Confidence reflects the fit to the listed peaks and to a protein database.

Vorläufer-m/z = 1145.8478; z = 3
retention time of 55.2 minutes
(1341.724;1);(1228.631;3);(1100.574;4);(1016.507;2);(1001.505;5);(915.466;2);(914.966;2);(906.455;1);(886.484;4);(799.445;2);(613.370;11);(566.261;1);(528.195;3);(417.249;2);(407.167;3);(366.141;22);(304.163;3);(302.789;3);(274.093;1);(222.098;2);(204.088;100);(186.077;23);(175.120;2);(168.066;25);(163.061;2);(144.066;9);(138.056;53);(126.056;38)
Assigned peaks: 175.120 -> y(1)+ +R; 304.163 -> y(2)+ +E; 417.249 -> y(3)+ +I; 613.370 -> y(5)+ +PV; 799.445 -> y(6)+ +W; 886.484 -> y(7)+ +S; 1001.505 -> y(8)+ +D; 1100.574 -> y(9)+ +V; 1228.631 -> y(10)+ +Q; 1341.724 -> y(11)+ +L; 138.056 -> oxonium HexNAc fragment; 144.066 -> oxonium HexNAc fragment; 168.066 -> oxonium HexNAc-2H2O; 186.077 -> oxonium HexNAc-H2O; 204.088 -> oxonium HexNAc; 366.141 -> oxonium HexHexNAc; 528.195 -> oxonium Hex2HexNAc; 914.966 -> Y0++; 1016.507 -> Y1++; 915.466 -> Y0++ isotope
Proposed sequence: SGGNATLQVDSWPVIER, glycosylated (about 1607 Da of glycan, composition uncertain)
Conf.: 0.90
Observed mass: 3434.522 Da

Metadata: The study's record names Mus musculus and Rattus norvegicus. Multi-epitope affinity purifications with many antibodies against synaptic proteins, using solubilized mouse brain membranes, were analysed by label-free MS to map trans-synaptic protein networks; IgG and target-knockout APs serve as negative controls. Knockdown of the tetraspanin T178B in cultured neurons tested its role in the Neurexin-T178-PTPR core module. The digesting enzyme was trypsin. The method of fragmentation was HCD.